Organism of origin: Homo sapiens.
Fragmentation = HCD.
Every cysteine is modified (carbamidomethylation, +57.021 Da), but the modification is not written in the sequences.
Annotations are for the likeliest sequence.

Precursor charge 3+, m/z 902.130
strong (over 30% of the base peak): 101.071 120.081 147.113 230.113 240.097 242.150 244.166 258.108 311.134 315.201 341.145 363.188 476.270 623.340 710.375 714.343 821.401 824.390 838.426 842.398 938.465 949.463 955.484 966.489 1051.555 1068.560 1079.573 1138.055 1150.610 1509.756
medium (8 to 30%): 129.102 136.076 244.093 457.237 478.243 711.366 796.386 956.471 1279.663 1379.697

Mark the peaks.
{"1079.573": "y9", "363.188": "y3", "258.108": "int(QE)", "1150.610": "y10", "966.489": "y8", "147.113": "y1", "710.375": "y6", "955.484": "b8", "838.426": "y7", "230.113": "b2", "938.465": "b8-NH3", "242.150": "int(QL)", "240.097": "int(QE-H2O)", "842.398": "b7", "623.340": "y5", "101.071": "a1", "1068.560": "b9", "476.270": "y4", "120.081": "F immonium", "714.343": "b6", "821.401": "y7-NH3", "824.390": "b7-H2O", "949.463": "y8-NH3", "1279.663": "y22-H2O^2+", "129.102": "y1-H2O", "457.237": "b4"}

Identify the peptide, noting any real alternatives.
{"QTVQQEQLLQETQALQQSFLSEK": 0.99}